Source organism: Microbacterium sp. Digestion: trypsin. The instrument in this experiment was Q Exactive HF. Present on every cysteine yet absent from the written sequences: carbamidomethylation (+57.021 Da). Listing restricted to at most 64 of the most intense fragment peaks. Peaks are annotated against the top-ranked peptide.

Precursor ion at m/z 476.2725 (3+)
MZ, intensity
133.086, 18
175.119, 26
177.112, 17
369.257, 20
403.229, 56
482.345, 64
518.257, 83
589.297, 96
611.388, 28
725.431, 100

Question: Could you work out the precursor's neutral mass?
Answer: By the relation M = (m/z − 1.00728) × 3, M is 1425.796 Da.

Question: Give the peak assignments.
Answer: 175.119 is y1, 403.229 is y3, 518.257 is y4, 589.297 is y5, 369.257 is b3, 482.345 is b4, 611.388 is b5, 725.431 is b6

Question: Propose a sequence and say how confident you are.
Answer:
#1 RLVLENLADVER: very high

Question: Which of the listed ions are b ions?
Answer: b3, b4, b5 and b6.

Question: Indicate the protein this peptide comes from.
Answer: Aminopeptidase N (pepN, A0AAJ6ARN3, Microbacterium maritypicum), residues 828 to 839; number of other genes with the same peptide: 1.

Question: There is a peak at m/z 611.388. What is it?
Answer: That peak, m/z 611.388, is b5: the first 5 residues (RLVLE), charge 1+.

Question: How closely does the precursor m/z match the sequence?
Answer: The error is +1.2 ppm relative to the theoretical m/z of 476.2719.